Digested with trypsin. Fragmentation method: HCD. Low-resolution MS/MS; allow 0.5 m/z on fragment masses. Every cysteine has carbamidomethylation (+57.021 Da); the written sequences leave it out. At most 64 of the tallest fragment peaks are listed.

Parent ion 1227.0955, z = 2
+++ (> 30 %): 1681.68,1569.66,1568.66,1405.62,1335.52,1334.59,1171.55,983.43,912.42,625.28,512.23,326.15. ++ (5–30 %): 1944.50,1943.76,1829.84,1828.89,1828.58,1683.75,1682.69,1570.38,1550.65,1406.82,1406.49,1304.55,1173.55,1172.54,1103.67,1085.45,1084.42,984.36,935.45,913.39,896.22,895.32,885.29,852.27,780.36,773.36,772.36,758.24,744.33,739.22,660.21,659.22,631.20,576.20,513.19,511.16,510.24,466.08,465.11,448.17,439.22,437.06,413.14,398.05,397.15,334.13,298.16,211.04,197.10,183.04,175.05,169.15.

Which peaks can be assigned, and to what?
{"y1": 175.05, "y3": 448.17, "y5": 758.24, "y7": 912.42, "y8": 983.43, "y9": 1084.42, "y10": 1171.55, "y11": 1334.59, "y12": 1405.62, "y13": 1568.66, "y14": 1681.68, "y15": 1828.89, "y16": 1943.76, "b2": 211.04, "b4": 439.22, "b5": 510.24, "b6": 625.28, "b7": 772.36, "b8": 885.29, "y7-NH3": 895.32, "y13-H2O": 1550.65, "a2": 183.04, "a7": 744.33, "b7 iso1": 773.36, "y7-NH3 iso1": 896.22, "y7 iso1": 913.39, "y8 iso1": 984.36, "y9 iso1": 1085.45, "y10 iso1": 1172.54, "y11 iso1": 1335.52, "y12 iso1": 1406.49, "y13 iso1": 1569.66, "y14 iso1": 1682.69, "y15 iso1": 1829.84}

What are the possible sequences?
1. IPVEADFLYAYSTAPGYFSWR, 99%

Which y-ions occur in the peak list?
y1, y3, y5, y7, y8, y9, y10, y11, y12, y13, y14, y15 and y16.

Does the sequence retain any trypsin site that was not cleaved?
There are none.

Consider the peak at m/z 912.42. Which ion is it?
The peak at m/z 912.42 is assigned to y7, which represents the last 7 residues (PGYFSWR), charge 1+.